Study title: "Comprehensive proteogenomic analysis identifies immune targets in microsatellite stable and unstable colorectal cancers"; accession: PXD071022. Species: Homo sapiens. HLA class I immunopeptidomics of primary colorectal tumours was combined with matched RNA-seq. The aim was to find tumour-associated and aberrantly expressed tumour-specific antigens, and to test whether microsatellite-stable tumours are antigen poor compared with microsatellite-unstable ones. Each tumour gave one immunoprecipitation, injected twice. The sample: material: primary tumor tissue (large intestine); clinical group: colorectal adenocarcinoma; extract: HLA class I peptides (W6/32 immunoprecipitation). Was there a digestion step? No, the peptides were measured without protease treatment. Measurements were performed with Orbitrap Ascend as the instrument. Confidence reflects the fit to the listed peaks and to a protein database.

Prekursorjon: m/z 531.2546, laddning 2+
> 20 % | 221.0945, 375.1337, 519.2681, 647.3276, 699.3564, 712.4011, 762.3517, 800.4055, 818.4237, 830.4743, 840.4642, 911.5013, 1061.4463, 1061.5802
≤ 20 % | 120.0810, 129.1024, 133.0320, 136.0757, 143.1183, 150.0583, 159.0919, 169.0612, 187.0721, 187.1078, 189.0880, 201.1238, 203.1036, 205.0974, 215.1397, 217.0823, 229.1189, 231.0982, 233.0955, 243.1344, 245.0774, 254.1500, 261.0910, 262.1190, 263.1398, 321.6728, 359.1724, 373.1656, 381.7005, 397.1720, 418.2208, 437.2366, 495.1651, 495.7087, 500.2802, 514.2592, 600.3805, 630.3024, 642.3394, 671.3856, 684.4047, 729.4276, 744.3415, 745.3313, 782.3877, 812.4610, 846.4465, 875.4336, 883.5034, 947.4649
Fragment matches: 159.09 imm(W), 169.06 b(2)-H2O, 187.07 b(2), 205.10 y(1), 262.12 y(2), 373.17 y(6)-NH3++, 397.17 b(4)-H2O, 418.22 y(3), 519.27 y(4), 630.30 y(5)-NH3, 647.33 y(5), 744.34 y(6)-H2O, 745.33 y(6)-NH3, 762.35 y(6), 782.39 b(7)-H2O, 875.43 y(7)
Call: EGIDQTRGW, probability 0.99
PTMs: none; Chemical formula: C45H68N14O16; Calculated monoisotopic mass: 1060.4938 Da; Bonds covered: 7 of 8; Precursor neutral mass: 1060.495 Da; Order not shown by the fragments: E1-G2